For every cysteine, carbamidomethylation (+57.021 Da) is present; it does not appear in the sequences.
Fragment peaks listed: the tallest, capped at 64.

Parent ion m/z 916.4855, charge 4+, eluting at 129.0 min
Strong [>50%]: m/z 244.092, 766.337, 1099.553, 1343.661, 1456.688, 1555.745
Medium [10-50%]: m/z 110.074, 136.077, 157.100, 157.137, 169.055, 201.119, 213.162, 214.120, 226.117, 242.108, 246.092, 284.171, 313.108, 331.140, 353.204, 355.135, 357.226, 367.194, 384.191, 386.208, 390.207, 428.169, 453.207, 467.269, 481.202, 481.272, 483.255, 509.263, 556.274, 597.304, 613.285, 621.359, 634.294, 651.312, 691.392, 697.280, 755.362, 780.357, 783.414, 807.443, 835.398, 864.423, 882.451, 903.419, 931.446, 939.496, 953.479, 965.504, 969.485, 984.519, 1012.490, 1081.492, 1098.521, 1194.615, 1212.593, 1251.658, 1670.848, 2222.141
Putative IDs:
* DGASPTGQVNAITVLTLLDKLVNMLDTVQENQHK, tentative, 60%
* anything else, tentative, 40%
Measured neutral mass: 3661.913 Da
What each peak is: y2 +HK = 284.171; y7 = 882.451; y9 +DT = 1098.521; y12 +NML = 1456.688; y13 +V = 1555.745; b3 +DGA = 244.092; b13 = 1212.593; y6-NH3 = 766.337; y7-H2O = 864.423; y9-NH3 = 1081.492; y10-H2O++ = 597.304; y19-NH3 = 2222.141; b4-H2O = 313.108; b8-NH3 = 697.280; internal PTGQ = 384.191; internal PTGQV = 483.255; imm. H = 110.074

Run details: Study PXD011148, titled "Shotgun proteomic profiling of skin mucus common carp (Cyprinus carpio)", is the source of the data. The sample was sourced from Cyprinus carpio. Sample conditions: material: skin mucus; treatment: Ichthyophthirius multifiliis exposure by cohabitation; time: 9 days post-exposure; group: exposed 9 days. Digestion protease: trypsin. The spectra were recorded on TripleTOF 5600.